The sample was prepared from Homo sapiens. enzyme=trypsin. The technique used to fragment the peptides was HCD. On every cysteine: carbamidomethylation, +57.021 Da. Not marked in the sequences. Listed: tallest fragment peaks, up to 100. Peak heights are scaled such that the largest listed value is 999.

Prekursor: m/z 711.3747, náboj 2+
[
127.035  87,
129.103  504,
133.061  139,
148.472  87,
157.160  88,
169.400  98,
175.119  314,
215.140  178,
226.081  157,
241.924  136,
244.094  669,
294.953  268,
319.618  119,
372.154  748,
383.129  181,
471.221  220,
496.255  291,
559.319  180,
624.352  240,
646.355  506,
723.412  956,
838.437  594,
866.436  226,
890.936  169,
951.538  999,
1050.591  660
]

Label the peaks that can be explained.
175.119: y1; 496.255: y4; 624.352: y5; 723.412: y6; 838.437: y7; 951.538: y8; 1050.591: y9; 244.094: b2; 372.154: b3; 471.221: b4; 226.081: b2-H2O

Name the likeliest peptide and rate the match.
1) DQQVLDVKSYAR (99%)

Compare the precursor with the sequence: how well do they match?
theoretical_mz=711.3728; error=+2.7 ppm.